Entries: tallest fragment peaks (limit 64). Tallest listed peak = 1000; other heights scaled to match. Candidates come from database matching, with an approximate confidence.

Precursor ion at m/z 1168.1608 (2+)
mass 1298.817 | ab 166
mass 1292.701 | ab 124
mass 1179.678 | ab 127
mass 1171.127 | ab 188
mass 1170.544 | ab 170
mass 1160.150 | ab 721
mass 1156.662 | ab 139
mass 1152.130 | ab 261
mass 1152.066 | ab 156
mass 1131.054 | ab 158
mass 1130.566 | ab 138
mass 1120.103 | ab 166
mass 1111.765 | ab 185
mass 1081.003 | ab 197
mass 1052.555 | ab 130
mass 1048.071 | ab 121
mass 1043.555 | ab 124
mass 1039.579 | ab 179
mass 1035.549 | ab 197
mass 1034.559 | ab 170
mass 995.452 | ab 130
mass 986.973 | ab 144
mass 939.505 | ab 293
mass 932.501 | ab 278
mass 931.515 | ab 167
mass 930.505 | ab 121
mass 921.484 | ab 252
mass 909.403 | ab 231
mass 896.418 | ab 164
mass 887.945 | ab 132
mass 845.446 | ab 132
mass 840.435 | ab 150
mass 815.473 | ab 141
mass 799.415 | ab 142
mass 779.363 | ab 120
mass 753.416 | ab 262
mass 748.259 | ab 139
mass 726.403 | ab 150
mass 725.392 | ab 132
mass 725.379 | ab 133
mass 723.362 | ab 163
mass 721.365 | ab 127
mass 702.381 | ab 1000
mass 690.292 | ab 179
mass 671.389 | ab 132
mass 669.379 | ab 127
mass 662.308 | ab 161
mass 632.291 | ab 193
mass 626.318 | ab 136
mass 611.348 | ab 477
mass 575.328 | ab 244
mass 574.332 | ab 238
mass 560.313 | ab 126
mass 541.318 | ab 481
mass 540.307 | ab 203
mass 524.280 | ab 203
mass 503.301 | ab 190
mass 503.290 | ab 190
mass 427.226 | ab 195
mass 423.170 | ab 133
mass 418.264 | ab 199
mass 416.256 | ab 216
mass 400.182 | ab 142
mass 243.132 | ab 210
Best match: QINALANNVLQLLDIQASQLR, almost certain
Molecular formula: C101H175N31O32
Calculated monoisotopic mass: 2334.3019 Da
Matched intensity: 28%
Protein's organism: Homo sapiens
Measured neutral mass: 2334.307 Da
Order not shown by the fragments: Q1-A4, N8-Q11, Q19-R21
Assignments: 702.381: y6; 611.348: b6; 921.484: b9-NH3; 574.332: y5; 416.256: y3; 540.307: b5; 427.226: b4; 503.290: y4; 1034.559: b10-NH3; 815.473: y7; 1156.662: y10; 725.392: b7; 1292.701: b12; 930.505: y8

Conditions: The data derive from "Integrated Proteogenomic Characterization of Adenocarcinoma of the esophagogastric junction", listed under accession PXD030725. The sample analysed here came from Homo sapiens. Enzyme used for proteolysis: trypsin. Instrument used: autoflex.